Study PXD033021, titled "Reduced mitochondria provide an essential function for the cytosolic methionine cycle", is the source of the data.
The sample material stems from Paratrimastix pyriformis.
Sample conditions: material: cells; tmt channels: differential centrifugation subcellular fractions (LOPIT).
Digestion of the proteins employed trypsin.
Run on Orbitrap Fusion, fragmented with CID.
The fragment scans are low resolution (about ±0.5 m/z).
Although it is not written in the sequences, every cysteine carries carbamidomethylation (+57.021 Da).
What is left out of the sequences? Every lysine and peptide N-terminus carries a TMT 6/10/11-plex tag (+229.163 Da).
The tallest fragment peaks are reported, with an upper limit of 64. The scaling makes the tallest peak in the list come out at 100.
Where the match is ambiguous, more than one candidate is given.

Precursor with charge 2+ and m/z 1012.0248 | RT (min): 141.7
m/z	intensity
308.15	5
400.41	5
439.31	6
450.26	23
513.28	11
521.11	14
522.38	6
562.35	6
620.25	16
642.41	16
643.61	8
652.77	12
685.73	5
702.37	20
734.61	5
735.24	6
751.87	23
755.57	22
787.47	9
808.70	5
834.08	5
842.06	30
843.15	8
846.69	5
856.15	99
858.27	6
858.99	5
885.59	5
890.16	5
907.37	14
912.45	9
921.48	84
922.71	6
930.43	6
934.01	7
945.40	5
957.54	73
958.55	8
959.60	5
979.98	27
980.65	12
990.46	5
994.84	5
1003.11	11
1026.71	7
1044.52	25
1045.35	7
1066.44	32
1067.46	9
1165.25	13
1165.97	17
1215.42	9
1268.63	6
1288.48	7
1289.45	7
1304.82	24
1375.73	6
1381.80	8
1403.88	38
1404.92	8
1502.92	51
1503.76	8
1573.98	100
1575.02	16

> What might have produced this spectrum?
LGIEISDSPYVVAHMY
Probability correct: 99%
Next best: none

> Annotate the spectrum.
1573.98 -> b13; 856.15 -> b14^2+; 921.48 -> b15^2+; 957.54 -> b7; 1502.92 -> b12; 1403.88 -> b11; 1066.44 -> y9; 1044.52 -> b8; 1304.82 -> b10; 450.26 -> y3; 755.57 -> b5; 702.37 -> y6-17; 642.41 -> b4; 1575.02 -> b13 M+1; 620.25 -> y5; 521.11 -> y4; 1003.11 -> p-18^2+; 513.28 -> b3; 1067.46 -> y9 M+1; 1503.76 -> b12 M+1; 1381.80 -> y12; 958.55 -> b7 M+1; 643.61 -> b4 M+1; 1404.92 -> b11 M+1; 1045.35 -> b8 M+1; 1026.71 -> b8-18; 1268.63 -> y11; 1375.73 -> a11; 400.41 -> b2

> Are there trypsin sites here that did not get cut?
There are none.